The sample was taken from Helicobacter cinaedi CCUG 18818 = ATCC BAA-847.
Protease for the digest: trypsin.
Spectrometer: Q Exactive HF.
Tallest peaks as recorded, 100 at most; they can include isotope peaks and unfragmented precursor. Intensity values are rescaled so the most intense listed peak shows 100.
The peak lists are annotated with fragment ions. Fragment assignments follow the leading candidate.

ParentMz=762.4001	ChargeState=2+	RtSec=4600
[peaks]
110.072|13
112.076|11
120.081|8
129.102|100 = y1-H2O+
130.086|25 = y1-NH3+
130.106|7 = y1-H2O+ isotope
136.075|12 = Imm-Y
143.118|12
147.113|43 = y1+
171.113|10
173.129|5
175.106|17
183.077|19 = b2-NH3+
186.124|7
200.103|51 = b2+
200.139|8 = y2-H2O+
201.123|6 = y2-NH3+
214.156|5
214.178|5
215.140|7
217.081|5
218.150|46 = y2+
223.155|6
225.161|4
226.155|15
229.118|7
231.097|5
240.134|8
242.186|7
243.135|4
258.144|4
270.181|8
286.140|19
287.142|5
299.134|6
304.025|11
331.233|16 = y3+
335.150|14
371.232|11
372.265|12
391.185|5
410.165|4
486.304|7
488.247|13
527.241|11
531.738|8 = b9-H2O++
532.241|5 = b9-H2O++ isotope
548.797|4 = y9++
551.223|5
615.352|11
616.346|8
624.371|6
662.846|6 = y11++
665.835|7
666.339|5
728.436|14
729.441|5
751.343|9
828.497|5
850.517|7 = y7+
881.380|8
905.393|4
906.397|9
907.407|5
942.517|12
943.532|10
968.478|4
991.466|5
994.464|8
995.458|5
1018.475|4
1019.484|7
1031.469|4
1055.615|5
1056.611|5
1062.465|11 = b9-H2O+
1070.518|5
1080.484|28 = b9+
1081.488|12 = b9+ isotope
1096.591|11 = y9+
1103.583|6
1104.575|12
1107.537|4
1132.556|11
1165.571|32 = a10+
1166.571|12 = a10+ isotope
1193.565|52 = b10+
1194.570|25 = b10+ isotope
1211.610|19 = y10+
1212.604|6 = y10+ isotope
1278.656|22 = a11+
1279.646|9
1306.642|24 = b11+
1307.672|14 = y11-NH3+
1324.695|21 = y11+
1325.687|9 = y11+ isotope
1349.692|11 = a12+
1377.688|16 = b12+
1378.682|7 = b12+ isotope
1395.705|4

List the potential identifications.
1. AQIDMDRYSIIAK | high

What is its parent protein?
tRNA uridine 5-carboxymethylaminomethyl modification enzyme MnmG (gidA, A0AAI8MMJ9), residues 93 to 105.

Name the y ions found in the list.
y1, y2, y3, y7, y9, y10 and y11.

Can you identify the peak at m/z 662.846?
m/z: 662.846 | Ion: y11++ | Description: the last 11 residues (IDMDRYSIIAK), charge 2+